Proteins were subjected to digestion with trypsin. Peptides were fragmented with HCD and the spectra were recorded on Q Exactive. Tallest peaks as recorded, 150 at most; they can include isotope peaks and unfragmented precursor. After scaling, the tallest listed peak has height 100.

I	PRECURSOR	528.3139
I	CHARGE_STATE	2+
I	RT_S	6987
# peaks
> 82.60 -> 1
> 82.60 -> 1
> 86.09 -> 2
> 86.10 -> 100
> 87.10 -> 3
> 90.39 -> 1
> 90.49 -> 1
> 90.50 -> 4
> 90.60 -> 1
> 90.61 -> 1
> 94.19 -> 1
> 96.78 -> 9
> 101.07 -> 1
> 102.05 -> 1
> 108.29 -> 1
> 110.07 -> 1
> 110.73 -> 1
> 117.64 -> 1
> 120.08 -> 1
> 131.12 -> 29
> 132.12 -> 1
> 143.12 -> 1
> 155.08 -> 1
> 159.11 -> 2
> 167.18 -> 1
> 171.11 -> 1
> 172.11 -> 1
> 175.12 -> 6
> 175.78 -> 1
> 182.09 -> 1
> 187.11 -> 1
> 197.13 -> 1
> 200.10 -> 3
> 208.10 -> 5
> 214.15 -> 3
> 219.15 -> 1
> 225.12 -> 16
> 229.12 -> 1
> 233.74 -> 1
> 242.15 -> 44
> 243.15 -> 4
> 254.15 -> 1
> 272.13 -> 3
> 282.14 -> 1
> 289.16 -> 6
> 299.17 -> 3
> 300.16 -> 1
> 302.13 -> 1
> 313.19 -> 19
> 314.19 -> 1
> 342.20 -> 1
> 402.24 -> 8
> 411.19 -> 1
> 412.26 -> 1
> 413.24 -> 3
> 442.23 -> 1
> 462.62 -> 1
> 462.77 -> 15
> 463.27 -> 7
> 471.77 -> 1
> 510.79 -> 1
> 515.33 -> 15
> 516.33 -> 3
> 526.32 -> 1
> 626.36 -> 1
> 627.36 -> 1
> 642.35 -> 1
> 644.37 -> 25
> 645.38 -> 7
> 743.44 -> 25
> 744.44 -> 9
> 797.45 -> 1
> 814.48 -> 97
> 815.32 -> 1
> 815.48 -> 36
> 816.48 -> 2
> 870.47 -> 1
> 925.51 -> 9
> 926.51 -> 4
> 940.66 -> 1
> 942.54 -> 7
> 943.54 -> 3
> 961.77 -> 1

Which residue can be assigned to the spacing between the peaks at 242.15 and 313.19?
The interval measures 71.04 and matches alanine (A), residue mass 71.04.

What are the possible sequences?
IQAVELINR
Reliability: 0.99

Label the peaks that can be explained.
86.10 Imm-L/I; 814.48 y(7); 242.15 b(2); 815.48 y(7) isotope; 644.37 y(5); 743.44 y(6); 313.19 b(3); 225.12 b(2)-NH3; 462.77 y(8)-H2O++; 515.33 y(4); 925.51 y(8)-NH3; 744.44 y(6) isotope; 402.24 y(3); 463.27 y(8)-H2O++ isotope; 645.38 y(5) isotope; 942.54 y(8); 289.16 y(2); 175.12 y(1); 926.51 y(8)-NH3 isotope; 243.15 b(2) isotope; 87.10 Imm-L/I isotope; 200.10 internal QA; 516.33 y(4) isotope; 413.24 internal AVEL; 272.13 y(2)-NH3; 214.15 a(2); 299.17 internal QAV; 816.48 y(7) 2nd isotope; 172.11 internal QA-CO; 282.14 internal AVE-H2O; 314.19 b(3) isotope; 229.12 internal VE; 143.12 internal AV-CO; 300.16 internal AVE; 626.36 y(5)-H2O; 471.77 y(8)++; 797.45 y(7)-NH3; 171.11 internal AV; 102.05 Imm-E; 412.26 b(4); 342.20 internal VEL; 101.07 Imm-Q

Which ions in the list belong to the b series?
b2, b3 and b4.

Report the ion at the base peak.
The annotation at m/z 86.10 is Imm-L/I, which stands for the immonium ion of leucine or isoleucine.

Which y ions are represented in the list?
y1, y2, y3, y4, y5, y6, y7 and y8.